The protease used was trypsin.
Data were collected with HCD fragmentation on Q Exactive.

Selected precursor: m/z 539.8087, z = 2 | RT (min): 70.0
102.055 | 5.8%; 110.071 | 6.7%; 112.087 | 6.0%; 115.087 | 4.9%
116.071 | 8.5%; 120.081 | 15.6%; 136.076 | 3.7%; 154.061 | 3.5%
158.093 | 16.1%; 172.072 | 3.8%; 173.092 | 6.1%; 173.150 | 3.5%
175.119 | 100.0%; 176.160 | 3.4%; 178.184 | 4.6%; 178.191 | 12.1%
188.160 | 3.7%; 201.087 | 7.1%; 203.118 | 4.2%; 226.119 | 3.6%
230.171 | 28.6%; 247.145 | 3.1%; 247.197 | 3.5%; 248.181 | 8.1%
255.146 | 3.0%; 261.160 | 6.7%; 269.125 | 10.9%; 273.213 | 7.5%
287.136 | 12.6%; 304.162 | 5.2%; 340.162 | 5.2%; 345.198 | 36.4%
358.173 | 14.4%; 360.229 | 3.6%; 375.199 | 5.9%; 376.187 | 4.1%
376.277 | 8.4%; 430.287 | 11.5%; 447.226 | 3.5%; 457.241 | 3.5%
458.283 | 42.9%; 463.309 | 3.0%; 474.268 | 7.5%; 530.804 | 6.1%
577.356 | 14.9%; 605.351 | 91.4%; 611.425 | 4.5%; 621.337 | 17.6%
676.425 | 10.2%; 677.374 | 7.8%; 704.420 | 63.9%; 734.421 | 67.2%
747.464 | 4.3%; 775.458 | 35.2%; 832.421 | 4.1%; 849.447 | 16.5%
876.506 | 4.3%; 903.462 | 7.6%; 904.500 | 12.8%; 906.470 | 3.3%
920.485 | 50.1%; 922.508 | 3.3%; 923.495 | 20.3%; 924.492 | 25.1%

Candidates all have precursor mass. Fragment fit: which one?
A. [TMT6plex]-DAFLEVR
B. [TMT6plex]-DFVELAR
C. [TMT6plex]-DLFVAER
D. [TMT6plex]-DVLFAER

Select C ([TMT6plex]-DLFVAER).

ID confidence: very high
Ion assignments: y1 (175.119), b3 (605.351), y6 (734.421), b4 (704.420), b2 (458.283), b1 (345.198), b5 (775.458), intact tag (230.171), y5 (621.337), y1-NH3 (158.093), immonium F (120.081), a3 (577.356), y3-NH3 (358.173), b6 (904.500), y2-NH3 (287.136), a2 (430.287), a4 (676.425), y4 (474.268), int(AE) (201.087), int(LF) (261.160), int(AE-CO) (173.092), parent-H2O++ (530.804), immonium R-NH3 (112.087), y3 (375.199), immonium E (102.055), y2 (304.162), a6 (876.506), a5 (747.464), int(LFV) (360.229), int(FVAE) (447.226), y4-NH3 (457.241), int(FV) (247.145)